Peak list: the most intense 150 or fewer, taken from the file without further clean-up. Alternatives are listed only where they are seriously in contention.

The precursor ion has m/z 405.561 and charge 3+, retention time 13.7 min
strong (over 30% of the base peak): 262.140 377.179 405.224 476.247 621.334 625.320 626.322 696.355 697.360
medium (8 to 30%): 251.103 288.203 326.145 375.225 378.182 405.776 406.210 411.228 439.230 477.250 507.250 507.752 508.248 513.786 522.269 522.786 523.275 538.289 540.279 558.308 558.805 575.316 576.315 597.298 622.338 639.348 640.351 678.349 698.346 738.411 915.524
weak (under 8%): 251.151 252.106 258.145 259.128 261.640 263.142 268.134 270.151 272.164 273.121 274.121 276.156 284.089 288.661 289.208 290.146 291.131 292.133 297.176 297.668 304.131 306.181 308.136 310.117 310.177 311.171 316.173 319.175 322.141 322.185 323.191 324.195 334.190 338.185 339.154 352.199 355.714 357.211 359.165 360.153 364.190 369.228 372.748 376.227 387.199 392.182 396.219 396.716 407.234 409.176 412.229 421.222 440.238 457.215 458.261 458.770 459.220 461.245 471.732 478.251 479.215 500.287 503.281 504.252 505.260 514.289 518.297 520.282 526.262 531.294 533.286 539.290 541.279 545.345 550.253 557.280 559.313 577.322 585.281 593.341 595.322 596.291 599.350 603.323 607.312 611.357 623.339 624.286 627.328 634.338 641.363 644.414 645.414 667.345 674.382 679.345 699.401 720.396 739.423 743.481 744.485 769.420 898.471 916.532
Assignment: TSHITVVVSDR selected as M+1 (fairly high)
Modified residues: none; Formula: C51H88N16O18; Calculated monoisotopic mass: 1212.6463 Da; Matched intensity: 41%; Bond coverage: 7 of 10; Observed mass: 1213.661 Da (M+1 peak)
Peak labels:
| m/z | ion |
|---|---|
| 261.640 | b5-H2O(2+) |
| 262.140 | b5-H2O(2+) iso1 |
| 273.121 | y2-NH3 |
| 274.121 | y2-NH3 iso1 |
| 290.146 | y2 |
| 308.136 | b3-H2O |
| 311.171 | b6-H2O(2+) |
| 326.145 | b3 |
| 334.190 | int. HIT-H2O |
| 338.185 | int. SHI |
| 352.199 | int. HIT |
| 359.165 | y3-H2O |
| 360.153 | y3-NH3 |
| 377.179 | y3 |
| 378.182 | y3 iso1 |
| 405.224 | prec(3+) |
| 421.222 | b4-H2O |
| 439.230 | b4 |
| 459.220 | y4-NH3 |
| 476.247 | y4 |
| 477.250 | y4 iso1 |
| 478.251 | y4 iso2 |
| 522.269 | b5-H2O |
| 523.275 | b5-H2O iso1 |
| 540.279 | b5 |
| 541.279 | b5 iso1 |
| 575.316 | y5 |
| 576.315 | y5 iso1 |
| 577.322 | y5 iso2 |
| 621.334 | b6-H2O |
| 622.338 | b6-H2O iso1 |
| 623.339 | b6-H2O iso2 |
| 639.348 | b6 |
| 640.351 | b6 iso1 |
| 674.382 | y6 |
| 738.411 | b7 |

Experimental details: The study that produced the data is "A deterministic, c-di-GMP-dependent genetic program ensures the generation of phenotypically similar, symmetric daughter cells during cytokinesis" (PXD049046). Organism of origin: Myxococcus xanthus. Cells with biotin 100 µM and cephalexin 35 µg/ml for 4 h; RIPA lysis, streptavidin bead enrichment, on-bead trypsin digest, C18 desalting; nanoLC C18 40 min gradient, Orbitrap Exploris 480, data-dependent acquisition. Experimental condition: material: cells; treatment: biotin 100 µM and cephalexin 35 µg/ml; time: 4 h; medium: 1% CTT liquid medium; extract: streptavidin enrichment of biotinylated proteins, on-bead tryptic digest. The digestion used trypsin. MS2 spectra: HCD, acquired on Orbitrap Exploris 480.